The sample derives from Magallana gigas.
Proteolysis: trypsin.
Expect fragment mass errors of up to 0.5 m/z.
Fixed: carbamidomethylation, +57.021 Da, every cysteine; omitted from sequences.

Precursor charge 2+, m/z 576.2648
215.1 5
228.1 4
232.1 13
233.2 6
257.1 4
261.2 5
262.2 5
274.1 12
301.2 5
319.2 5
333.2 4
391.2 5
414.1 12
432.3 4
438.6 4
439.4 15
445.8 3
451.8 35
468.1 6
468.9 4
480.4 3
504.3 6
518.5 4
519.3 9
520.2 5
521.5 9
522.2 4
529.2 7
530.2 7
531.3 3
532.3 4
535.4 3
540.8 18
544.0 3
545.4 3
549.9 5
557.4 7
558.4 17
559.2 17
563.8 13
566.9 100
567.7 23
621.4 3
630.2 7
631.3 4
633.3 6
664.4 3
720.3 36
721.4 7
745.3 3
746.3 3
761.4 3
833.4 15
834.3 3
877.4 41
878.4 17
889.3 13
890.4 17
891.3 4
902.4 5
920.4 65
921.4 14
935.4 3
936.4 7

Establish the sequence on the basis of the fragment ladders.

Given a precursor m/z of 576.2648 and a charge of 2+, the neutral mass equals 1150.515 Da.

y ions: C-terminus first, starting mass water plus a proton (19.018):
y2 262.2: +243.2 = a gap that may be D + K/Q, or E + N, or G + W, or R + S (this step gives no order)
y3 391.2: +129.0 = E
y4 504.3: +113.1 = L/I
y5 633.3: +129.0 = E
y6 720.3: +87.0 = S
y7 833.4: +113.1 = L/I
y8 920.4: +87.0 = S
How far from the last y ion to MH+? 231.1 = a gap that may be A + C(+57.02) (this step gives no order)

Here is the b series, read from the N-terminus and starting from a proton (1.007):
b2 232.1: +231.1 = a gap that may be A + C(+57.02) (this step gives no order)
b3 319.2: +87.1 = S
b4 432.3: +113.1 = L/I
b5 519.3: +87.0 = S
b7 761.4: +242.1 = a gap that may be E + L/I, or K/Q + N (this step gives no order)
b8 890.4: +129.0 = E
Step from the final b ion to the whole peptide (MH+ - H2O): 243.1 = a gap that may be D + K/Q, or E + N, or G + W, or R + S (this step gives no order)

What the steps support is [231.1]SLSELE[243.2]; they leave the rest open. Leu and Ile weigh the same, so both are written L.

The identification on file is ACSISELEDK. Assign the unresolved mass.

231.1 Da is AC(cam), whose residues add up to 231.068.
243.2 Da is DK, whose residues add up to 243.122.
Its calculated mass is 1150.518 Da, and the precursor gives 1150.515.

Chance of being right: 99%
Ion assignments:
m/z 232.1: b2
m/z 262.2: y2
m/z 319.2: b3
m/z 391.2: y3
m/z 414.1: b4-H2O
m/z 432.3: b4
m/z 451.8: y8-H2O++
m/z 504.3: y4
m/z 519.3: b5
m/z 540.8: y9++
m/z 566.9: prec-H2O++
m/z 630.2: b6-H2O
m/z 633.3: y5
m/z 720.3: y6
m/z 721.4: y6 isotope
m/z 761.4: b7
m/z 833.4: y7
m/z 834.3: y7 isotope
m/z 890.4: b8
m/z 891.3: b8 isotope
m/z 902.4: y8-H2O
m/z 920.4: y8
m/z 921.4: y8 isotope